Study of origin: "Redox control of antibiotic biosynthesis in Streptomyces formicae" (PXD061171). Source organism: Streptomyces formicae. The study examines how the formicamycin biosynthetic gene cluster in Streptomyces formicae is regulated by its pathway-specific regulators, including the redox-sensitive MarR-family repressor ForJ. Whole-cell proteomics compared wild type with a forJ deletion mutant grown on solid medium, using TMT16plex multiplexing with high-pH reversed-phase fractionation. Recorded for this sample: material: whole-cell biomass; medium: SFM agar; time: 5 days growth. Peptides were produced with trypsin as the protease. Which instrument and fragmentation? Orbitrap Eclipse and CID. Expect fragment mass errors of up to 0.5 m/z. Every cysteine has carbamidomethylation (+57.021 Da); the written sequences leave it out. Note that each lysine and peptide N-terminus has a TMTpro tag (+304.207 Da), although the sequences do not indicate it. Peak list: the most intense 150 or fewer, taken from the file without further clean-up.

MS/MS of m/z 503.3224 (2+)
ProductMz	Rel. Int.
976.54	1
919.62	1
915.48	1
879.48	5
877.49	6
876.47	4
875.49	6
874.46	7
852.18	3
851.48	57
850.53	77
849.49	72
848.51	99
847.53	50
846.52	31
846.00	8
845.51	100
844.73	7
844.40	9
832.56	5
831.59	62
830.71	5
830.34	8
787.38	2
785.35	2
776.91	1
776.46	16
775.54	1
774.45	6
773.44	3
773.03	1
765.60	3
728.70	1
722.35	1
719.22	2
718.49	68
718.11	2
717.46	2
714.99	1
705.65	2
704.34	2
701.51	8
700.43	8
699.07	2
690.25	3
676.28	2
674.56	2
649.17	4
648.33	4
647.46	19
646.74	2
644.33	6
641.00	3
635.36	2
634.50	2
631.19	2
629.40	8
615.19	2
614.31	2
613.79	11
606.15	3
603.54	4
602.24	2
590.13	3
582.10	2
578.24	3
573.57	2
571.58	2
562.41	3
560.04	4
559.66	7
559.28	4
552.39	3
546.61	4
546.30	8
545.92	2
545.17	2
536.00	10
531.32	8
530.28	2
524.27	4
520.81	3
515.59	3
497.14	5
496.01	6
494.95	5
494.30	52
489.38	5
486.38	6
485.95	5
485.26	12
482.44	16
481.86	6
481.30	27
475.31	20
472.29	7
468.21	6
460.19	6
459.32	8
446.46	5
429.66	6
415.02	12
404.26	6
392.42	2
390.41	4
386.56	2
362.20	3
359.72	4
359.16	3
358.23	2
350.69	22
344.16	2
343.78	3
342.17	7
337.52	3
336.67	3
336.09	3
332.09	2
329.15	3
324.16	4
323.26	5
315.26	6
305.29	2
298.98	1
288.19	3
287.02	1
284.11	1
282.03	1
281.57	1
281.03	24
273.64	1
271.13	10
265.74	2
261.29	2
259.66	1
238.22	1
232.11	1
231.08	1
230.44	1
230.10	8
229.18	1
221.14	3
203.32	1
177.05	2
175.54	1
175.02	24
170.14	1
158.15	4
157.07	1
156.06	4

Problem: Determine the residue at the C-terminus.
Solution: Arginine (R)

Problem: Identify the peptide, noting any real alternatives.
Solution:
1) GLATALR (firm, 99%)

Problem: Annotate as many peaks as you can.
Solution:
718.49 → b5
831.59 → b6
494.30 → p-H2O++
175.02 → y1
475.31 → b2
647.46 → b4
271.13 → y2-NH3
629.40 → b4-H2O
546.30 → b3
700.43 → b5-H2O
531.32 → y5
832.56 → b6 M+1
648.33 → b4 M+1
158.15 → y1-NH3
288.19 → y2
362.20 → b1

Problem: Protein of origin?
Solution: Glycine--tRNA ligase (glyQS, A0A291Q815), residues 384 to 390.

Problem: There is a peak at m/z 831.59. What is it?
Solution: At m/z 831.59: b6, corresponding to the first 6 residues (GLATAL), charge 1+.

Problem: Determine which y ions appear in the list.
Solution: y1, y2 and y5.

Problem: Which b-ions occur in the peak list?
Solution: b1, b2, b3, b4, b5 and b6.